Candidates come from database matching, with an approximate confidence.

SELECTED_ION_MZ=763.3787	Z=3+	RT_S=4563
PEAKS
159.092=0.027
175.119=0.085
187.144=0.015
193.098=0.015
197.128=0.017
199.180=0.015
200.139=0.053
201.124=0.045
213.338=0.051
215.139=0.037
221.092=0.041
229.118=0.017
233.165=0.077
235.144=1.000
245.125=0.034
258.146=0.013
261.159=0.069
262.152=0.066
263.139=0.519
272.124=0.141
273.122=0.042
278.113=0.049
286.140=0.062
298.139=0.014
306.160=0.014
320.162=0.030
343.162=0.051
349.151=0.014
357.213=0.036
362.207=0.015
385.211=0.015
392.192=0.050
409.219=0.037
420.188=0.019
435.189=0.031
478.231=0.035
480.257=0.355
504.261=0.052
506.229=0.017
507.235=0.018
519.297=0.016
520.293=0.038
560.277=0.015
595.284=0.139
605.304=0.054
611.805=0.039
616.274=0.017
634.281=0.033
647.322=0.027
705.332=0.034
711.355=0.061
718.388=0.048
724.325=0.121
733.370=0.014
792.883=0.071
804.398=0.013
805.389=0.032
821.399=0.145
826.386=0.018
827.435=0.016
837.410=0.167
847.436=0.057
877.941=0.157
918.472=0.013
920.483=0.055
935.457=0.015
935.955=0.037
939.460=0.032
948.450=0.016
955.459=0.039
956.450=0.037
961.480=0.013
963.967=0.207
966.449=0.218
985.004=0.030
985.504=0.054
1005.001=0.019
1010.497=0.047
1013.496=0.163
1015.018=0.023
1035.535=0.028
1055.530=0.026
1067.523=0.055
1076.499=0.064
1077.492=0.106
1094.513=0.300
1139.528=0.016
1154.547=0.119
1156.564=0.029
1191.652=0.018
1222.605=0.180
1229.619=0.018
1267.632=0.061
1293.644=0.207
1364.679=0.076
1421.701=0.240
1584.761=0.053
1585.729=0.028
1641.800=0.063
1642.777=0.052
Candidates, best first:
* VYVGDLGYGAAKQELEDAFSR | firm
Modifications: none | Formula: C102H154N26O34 | Bond coverage: 19 of 20 | Organism: Dreissena polymorpha | Neutral mass: 2287.114 Da
Annotation:
a2	235.144
b2	263.139
y4	480.257
y9	1094.513
y13	1421.701
y8	966.449
y18^2	963.967
y11	1293.644
y10	1222.605
y7	837.410
y19^2	1013.496
y16^2	877.941
y15^2	821.399
int VGD	272.124
y5	595.284
y6	724.325
y9-17	1077.492
y1	175.119
y12	1364.679
y14^2	792.883
y2	262.152
y9-18	1076.499
y15	1641.800
int GDL	286.140
y13^2	711.355
y14	1584.761
int AK	200.139
int GDLG	343.162
y3-17	392.192
int GYG	278.113
int DL-28	201.124
int GY	221.092
y10^2	611.805
y18-17^2	955.459
y3	409.219
b2-18	245.125
int YVGD	435.189
int YVG	320.162
y11^2	647.322
int DL	229.118
y8-18	948.450
int VGDL	385.211
int GY-28	193.098
b3	362.207
y17^2	935.457
int GYGA	349.151

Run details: The material is from Dreissena polymorpha. Digestion was done with trypsin. The mass spectrometer used for acquisition was Q Exactive HF.